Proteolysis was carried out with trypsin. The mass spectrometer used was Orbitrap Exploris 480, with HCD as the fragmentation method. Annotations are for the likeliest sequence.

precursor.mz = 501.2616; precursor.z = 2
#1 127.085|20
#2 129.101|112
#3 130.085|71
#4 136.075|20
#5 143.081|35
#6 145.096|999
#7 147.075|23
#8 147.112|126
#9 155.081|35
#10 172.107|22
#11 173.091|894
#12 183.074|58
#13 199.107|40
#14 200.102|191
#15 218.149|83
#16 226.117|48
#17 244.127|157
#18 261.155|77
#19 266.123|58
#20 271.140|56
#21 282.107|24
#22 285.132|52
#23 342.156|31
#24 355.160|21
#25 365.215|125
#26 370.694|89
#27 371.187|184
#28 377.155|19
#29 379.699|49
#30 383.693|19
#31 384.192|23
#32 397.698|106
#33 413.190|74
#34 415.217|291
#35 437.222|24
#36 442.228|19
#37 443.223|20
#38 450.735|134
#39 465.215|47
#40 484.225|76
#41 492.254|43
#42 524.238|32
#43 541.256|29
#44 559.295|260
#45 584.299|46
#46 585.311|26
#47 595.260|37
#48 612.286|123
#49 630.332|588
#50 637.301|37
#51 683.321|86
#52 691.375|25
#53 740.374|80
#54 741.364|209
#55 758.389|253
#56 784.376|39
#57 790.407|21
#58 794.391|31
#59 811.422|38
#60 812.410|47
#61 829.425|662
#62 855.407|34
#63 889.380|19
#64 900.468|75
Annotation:
m/z 129.101: y1-H2O
m/z 130.085: y1-NH3
m/z 143.081: int. AA
m/z 145.096: a2
m/z 147.112: y1
m/z 155.081: b2-H2O
m/z 172.107: int. AQ-CO
m/z 173.091: b2
m/z 200.102: int. AQ
m/z 218.149: y2
m/z 226.117: b3-H2O
m/z 244.127: b3
m/z 266.123: int. AGH
m/z 271.140: int. AAQ
m/z 285.132: int. HF
m/z 342.156: int. GHF
m/z 355.160: b4-NH3
m/z 365.215: y3
m/z 371.187: y7-NH3 2+
m/z 379.699: y7 2+
m/z 413.190: int. AGHF
m/z 415.217: y8 2+
m/z 443.223: b5
m/z 450.735: y9 2+
m/z 492.254: p-H2O 2+
m/z 559.295: y5
m/z 630.332: y6
m/z 637.301: b7
m/z 741.364: y7-NH3
m/z 758.389: y7
m/z 784.376: b8
m/z 829.425: y8
m/z 855.407: b9
m/z 900.468: y9
Ranking: {"TAAQAGHFAK": "99%"}
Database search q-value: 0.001